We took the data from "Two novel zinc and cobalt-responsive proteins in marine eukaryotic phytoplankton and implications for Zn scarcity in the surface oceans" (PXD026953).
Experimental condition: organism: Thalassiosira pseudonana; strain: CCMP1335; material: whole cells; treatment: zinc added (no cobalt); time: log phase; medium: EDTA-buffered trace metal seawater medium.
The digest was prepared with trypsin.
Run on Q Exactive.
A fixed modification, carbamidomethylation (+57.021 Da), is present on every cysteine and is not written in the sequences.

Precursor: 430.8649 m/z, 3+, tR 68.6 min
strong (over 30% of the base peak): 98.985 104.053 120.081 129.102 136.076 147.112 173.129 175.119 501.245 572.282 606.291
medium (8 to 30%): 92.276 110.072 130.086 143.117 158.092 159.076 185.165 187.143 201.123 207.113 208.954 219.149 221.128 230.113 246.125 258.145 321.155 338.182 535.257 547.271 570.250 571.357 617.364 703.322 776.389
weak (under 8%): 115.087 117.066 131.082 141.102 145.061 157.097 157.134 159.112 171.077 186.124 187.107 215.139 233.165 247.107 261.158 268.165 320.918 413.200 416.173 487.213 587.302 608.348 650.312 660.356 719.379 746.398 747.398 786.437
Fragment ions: [(104.053, "immonium M"), (572.282, "y4"), (136.076, "immonium Y"), (501.245, "y3"), (175.119, "y1"), (338.182, "y2"), (703.322, "y5"), (570.250, "b6-H2O"), (321.155, "y2-NH3"), (158.092, "y1-NH3"), (186.124, "b2"), (487.213, "b5"), (416.173, "b4")]
Suggested sequence: GKDDATMAYYR, near certain
Molecular formula: C55H83N15O19S
Theoretical neutral mass: 1289.5710 Da
Precursor error: +1.4 ppm
Intensity explained: 40%
Source protein: Pt17531-like protein (FCP3, B8CEQ3)
Neutral mass: 1289.573 Da